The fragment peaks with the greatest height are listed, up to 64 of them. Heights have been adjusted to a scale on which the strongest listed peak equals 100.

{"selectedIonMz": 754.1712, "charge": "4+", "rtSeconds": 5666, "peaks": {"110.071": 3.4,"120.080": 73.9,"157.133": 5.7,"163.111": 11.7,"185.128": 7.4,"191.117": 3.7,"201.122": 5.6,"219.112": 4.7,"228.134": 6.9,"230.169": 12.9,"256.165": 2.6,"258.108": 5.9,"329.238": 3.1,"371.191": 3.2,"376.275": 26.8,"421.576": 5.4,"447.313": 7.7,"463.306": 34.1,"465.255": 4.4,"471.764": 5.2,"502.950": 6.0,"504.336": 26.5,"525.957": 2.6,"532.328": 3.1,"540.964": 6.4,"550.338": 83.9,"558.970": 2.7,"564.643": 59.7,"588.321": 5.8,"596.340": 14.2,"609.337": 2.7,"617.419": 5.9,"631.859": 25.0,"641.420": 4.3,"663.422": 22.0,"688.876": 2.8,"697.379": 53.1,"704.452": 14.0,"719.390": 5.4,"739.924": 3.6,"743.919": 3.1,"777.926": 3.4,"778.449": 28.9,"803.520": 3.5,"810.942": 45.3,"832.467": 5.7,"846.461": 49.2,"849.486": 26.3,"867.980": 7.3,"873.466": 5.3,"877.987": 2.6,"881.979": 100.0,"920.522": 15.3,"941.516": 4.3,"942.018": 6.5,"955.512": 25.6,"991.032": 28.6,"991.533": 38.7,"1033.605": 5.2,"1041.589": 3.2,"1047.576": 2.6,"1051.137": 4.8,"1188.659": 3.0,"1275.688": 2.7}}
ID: [+229.1629]-VFQDK[+229.1629]DAMLNAAFALAADISSK[+229.1629] - confident, 99%
Modifications: a TMT 6/10/11-plex tag on the N-terminus, a TMT 6/10/11-plex tag on K5 and a TMT 6/10/11-plex tag on K22
Molecular formula: C127[13C]12H224N29[15N]3O39S
Precursor mass error: -0.2 ppm
Backbone bonds with an ion: 17 of 21
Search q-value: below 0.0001
Source protein: Delta(3,5)-Delta(2,4)-dienoyl-CoA isomerase, mitochondrial (Ech1, O35459)
Species: Mus musculus
Observed mass: 3012.656 Da
Order taken from the database: F2-D4, K5-D6, L9-N10
Matched peaks: imm F = 120.080; internal AL-CO = 157.133; internal AL = 185.128; internal AF-CO = 191.117; internal IS = 201.122; internal AF = 219.112; internal LN = 228.134; whole tag = 230.169; internal ALA = 256.165; internal AAD = 258.108; b1 = 329.238; internal LAAD = 371.191; y1 = 376.275; y2 = 463.306; y3-H2O = 532.328; y3 = 550.338; internal DK[+229.1629]D = 588.321; b6²⁺ = 596.340; b7²⁺ = 631.859; y4 = 663.422; b8²⁺ = 697.379; b4 = 719.390; y5 = 778.449; b10²⁺ = 810.942; y6-NH3 = 832.467; b11²⁺ = 846.461; y6 = 849.486; b12-NH3²⁺ = 873.466; b12²⁺ = 881.979; y7 = 920.522; b13²⁺ = 955.512; b14²⁺ = 991.032; b14²⁺+i = 991.533; y8 = 1033.605; b15²⁺ = 1047.576

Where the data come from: The sample under study is from Mus musculus. The digestion used trypsin. The instrument was Orbitrap Exploris 240, and the fragmentation method was HCD.